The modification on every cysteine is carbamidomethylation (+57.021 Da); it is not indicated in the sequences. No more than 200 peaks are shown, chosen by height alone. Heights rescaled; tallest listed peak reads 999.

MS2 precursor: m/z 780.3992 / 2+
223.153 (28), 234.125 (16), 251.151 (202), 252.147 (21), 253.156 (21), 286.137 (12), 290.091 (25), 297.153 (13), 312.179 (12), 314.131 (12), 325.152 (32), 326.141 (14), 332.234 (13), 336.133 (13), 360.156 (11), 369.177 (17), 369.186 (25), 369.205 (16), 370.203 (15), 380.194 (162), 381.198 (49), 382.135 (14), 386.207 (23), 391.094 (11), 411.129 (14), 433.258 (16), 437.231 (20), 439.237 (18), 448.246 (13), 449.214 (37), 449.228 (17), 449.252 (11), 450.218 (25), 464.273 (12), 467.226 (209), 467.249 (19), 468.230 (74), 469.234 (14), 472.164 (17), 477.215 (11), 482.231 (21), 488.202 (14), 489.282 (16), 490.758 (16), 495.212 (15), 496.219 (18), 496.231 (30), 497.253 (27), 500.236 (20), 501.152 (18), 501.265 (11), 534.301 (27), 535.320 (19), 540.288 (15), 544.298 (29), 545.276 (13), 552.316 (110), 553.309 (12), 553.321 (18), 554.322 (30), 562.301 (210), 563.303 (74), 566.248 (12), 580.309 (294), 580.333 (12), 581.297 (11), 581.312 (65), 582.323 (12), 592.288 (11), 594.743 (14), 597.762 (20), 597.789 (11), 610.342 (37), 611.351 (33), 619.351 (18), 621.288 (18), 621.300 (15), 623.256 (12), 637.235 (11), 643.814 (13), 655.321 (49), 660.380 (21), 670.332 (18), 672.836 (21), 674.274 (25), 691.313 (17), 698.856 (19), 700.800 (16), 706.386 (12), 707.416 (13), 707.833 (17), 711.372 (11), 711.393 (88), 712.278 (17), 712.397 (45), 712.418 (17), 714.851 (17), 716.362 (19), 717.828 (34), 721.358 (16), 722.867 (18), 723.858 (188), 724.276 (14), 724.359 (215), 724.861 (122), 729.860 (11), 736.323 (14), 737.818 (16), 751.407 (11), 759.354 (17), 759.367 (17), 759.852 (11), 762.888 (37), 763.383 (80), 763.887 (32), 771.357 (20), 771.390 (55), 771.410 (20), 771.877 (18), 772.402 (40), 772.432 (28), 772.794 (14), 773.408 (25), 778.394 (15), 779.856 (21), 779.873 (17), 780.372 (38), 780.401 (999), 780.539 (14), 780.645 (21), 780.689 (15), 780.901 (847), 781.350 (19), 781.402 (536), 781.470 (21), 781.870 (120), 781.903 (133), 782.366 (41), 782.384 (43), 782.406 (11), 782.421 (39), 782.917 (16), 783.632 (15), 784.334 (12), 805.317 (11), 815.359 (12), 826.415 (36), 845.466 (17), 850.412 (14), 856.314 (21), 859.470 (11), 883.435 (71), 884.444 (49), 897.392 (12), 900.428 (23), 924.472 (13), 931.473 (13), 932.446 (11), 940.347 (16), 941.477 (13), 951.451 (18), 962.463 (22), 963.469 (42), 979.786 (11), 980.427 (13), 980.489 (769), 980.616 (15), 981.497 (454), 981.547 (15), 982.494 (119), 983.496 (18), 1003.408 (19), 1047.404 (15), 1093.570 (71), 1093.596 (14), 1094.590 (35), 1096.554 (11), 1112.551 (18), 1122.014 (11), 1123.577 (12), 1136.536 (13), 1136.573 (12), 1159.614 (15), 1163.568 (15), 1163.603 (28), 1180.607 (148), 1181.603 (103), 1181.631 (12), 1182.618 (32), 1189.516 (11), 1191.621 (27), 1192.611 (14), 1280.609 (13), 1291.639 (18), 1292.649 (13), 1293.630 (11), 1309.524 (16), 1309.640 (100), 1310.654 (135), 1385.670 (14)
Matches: not identified
Measured neutral mass: 1558.784 Da

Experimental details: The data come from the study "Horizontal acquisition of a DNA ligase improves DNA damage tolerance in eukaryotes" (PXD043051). Organism: Adineta vaga. Conditions of this sample: material: whole animal soluble protein extract. Protein cleavage by trypsin. For these measurements the instrument was timsTOF Pro.